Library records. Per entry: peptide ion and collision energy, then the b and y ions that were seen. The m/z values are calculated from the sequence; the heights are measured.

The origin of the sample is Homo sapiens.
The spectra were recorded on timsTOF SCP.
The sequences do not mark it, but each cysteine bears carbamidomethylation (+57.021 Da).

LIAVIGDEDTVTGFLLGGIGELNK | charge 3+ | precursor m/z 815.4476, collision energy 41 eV
298.213	37	b_3
397.281	60	b_4
503.282	29	y_4
560.304	28	y_5
730.409	40	y_7
787.431	42	y_8
817.443	100	y_16(2+)
900.515	44	y_9
1318.737	47	y_13

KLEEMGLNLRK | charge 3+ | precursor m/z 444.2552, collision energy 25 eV
458.234	100	b_8(2+)
500.271	39	b_4
530.341	37	y_4
601.832	77	y_10(2+)
631.312	61	b_5
643.425	31	y_5
700.446	45	y_6

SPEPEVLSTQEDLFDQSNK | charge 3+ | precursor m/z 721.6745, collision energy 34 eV
476.246	50	y_4
540.230	33	b_5
591.273	18	y_5
639.298	21	b_6
662.804	61	y_11(2+)
738.342	36	y_6
752.383	100	b_7
839.415	30	b_8
851.426	29	y_7
940.462	28	b_9
966.453	7	y_8
989.966	45	y_17(2+)
1068.521	43	b_10
1095.495	17	y_9
1312.590	32	b_12

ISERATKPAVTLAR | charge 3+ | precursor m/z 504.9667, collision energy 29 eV
364.227	59	y_7(2+)
442.253	63	b_8(2+)
460.288	45	y_4
559.356	100	y_5
577.830	69	b_11(2+)
630.393	50	y_6
727.446	64	y_7
786.447	32	b_7

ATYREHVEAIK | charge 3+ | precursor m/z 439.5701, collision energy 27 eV
348.706	84	y_6(2+)
379.683	100	b_6(2+)
429.217	94	b_7(2+)
460.277	77	y_4
491.277	63	y_8(2+)
493.738	86	b_8(2+)
529.257	59	b_9(2+)
559.345	43	y_5
621.299	30	b_5
758.358	95	b_6

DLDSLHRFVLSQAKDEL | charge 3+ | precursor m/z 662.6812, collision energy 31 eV
344.145	57	b_3
419.214	100	b_7(2+)
492.749	95	b_8(2+)
504.266	20	y_4
542.283	49	b_9(2+)
575.304	31	y_5
598.825	82	b_10(2+)
642.341	58	b_11(2+)
703.362	17	y_6
721.891	69	y_12(2+)
790.394	60	y_7
805.936	69	b_14(2+)
821.949	36	y_14(2+)
863.450	57	b_15(2+)
879.463	20	y_15(2+)
903.478	38	y_8
927.971	54	b_16(2+)
984.490	21	b_8
1083.558	26	b_9

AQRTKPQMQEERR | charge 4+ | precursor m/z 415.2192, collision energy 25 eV
230.635	57	y_3(2+)
331.220	63	y_2
356.204	77	b_3
359.186	7	y_5(2+)
424.706	86	y_6(2+)
457.252	44	b_4
460.263	33	y_3
471.253	64	b_8(2+)
488.735	73	y_7(2+)
537.261	58	y_8(2+)
585.347	80	b_5
589.305	44	y_4
599.804	100	b_10(2+)
651.833	64	y_10(2+)
848.404	41	y_6
976.463	40	y_7

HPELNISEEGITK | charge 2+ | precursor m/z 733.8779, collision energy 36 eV
235.119	49	b_2
248.160	99	y_2
361.245	15	y_3
364.162	60	b_3
418.266	30	y_4
477.246	51	b_4
547.309	46	y_5
591.289	54	b_5
676.351	46	y_6
704.373	33	b_6
763.383	57	y_7
876.467	38	y_8
920.447	100	b_8
990.510	49	y_9
1049.490	49	b_9
1103.594	43	y_10
1106.511	8	b_10
1232.637	42	y_11
1329.690	20	y_12

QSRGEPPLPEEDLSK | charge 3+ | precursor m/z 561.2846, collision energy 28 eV
234.145	10	y_2
279.635	17	b_5(2+)
328.162	36	b_6(2+)
347.229	14	y_3
372.199	13	b_3
376.688	100	b_7(2+)
409.201	57	y_7(2+)
429.220	21	b_4
433.230	36	b_8(2+)
462.256	4	y_4
481.756	15	b_9(2+)
514.269	19	y_9(2+)
558.263	35	b_5
562.795	19	y_10(2+)
591.298	20	y_5
627.317	14	y_11(2+)
655.316	63	b_6
720.341	9	y_6
817.394	76	y_7
865.453	18	b_8
930.478	16	y_8
1027.531	8	y_9
1124.583	7	y_10

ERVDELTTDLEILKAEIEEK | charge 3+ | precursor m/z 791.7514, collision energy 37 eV
276.155	60	y_2
385.219	49	b_3
405.198	100	y_3
422.214	35	b_7(2+)
480.274	81	y_8(2+)
500.246	43	b_4
518.282	30	y_4
530.251	63	b_9(2+)
536.816	86	y_9(2+)
586.793	68	b_10(2+)
601.337	92	y_10(2+)
629.289	39	b_5
647.325	69	y_5
651.315	100	b_11(2+)
657.879	65	y_11(2+)
707.857	72	b_12(2+)
718.362	48	y_6
742.373	35	b_6
765.917	51	y_13(2+)
816.441	65	y_14(2+)
843.421	42	b_7
846.457	40	y_7
928.486	50	b_16(2+)
944.468	31	b_8
959.541	24	y_8
985.028	54	b_17(2+)
995.017	58	y_17(2+)
1049.549	66	b_18(2+)
1059.495	50	b_9
1072.625	13	y_9
1114.071	47	b_19(2+)
1172.579	6	b_10
1201.667	83	y_10
1301.622	47	b_11
1414.706	23	b_12

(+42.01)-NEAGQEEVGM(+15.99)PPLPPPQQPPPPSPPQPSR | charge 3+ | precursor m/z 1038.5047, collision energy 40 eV
957.515	12	y_18(2+)
1379.187	100	y_26(2+)

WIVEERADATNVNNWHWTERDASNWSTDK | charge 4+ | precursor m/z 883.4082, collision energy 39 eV
262.140	100	y_2
300.171	92	b_2
399.239	43	b_3
442.735	6	b_7(2+)
450.219	46	y_4
535.767	50	b_9(2+)
590.273	85	y_10(2+)
636.299	35	y_5
643.312	67	b_11(2+)
657.324	80	b_5
692.846	67	b_12(2+)
749.868	67	b_13(2+)
750.342	74	y_6
798.358	46	y_13(2+)
806.889	56	b_14(2+)
837.374	94	y_7
866.887	58	y_14(2+)
884.462	48	b_7
959.927	85	y_15(2+)
968.458	31	b_16(2+)
1016.948	65	y_16(2+)
1070.526	16	b_9
1073.970	84	y_17(2+)
1171.574	52	b_10
1285.617	69	b_11

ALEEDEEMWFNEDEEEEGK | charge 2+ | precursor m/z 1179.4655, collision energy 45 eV
462.219	91	y_4
687.283	79	b_6
816.326	33	b_7
835.332	100	y_7
947.366	71	b_8
1225.485	34	y_10
1411.565	63	y_11